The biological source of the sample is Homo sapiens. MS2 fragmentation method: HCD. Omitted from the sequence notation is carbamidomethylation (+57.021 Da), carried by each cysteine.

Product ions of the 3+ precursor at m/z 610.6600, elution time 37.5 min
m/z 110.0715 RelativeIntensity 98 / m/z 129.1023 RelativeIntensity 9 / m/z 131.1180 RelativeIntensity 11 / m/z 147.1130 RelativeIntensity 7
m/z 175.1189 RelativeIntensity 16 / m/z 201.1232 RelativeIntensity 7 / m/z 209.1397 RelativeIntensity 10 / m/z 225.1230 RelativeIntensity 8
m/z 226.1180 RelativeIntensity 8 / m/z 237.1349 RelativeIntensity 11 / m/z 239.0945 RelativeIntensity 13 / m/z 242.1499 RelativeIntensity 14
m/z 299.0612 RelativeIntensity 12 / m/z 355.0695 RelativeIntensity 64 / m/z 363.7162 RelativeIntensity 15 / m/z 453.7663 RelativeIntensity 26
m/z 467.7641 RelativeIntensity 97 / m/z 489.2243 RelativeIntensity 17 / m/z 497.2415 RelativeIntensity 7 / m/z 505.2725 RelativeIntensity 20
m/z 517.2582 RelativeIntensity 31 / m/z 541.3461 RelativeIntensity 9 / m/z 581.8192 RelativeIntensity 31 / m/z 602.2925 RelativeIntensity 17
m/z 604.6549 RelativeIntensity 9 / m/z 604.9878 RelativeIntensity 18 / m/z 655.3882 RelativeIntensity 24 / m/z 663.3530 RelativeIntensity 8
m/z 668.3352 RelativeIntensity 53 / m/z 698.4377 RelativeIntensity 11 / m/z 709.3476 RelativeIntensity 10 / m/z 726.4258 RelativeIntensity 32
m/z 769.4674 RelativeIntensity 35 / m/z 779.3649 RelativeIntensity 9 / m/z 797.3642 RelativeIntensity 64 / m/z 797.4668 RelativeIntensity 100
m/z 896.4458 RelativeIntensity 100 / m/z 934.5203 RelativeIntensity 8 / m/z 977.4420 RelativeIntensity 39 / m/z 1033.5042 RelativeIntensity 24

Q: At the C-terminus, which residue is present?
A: R (arginine).

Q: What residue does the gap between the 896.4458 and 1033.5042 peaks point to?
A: Difference 137.0584, in line with histidine (H) (residue mass 137.0589).

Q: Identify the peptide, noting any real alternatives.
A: RGITINAAHVEYSTAAR 0.99

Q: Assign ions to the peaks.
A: 110.0715 (immonium H), 175.1189 (y1), 209.1397 (internal HV-CO), 237.1349 (internal HV), 363.7162 (b7++), 467.7641 (b9++), 505.2725 (y5), 517.2582 (y9++), 541.3461 (b5), 581.8192 (b11++), 604.6549 (prec-H2O+++), 604.9878 (prec-NH3+++), 655.3882 (b6), 663.3530 (b12++), 668.3352 (y6), 726.4258 (b7), 769.4674 (a8), 779.3649 (y7-H2O), 797.4668 (b8), 896.4458 (y8), 934.5203 (b9), 1033.5042 (y9)

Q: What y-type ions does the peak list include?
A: y1, y5, y6, y8 and y9.

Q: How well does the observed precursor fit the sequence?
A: That is an error of +2.1 ppm, since the calculated m/z is 610.6587.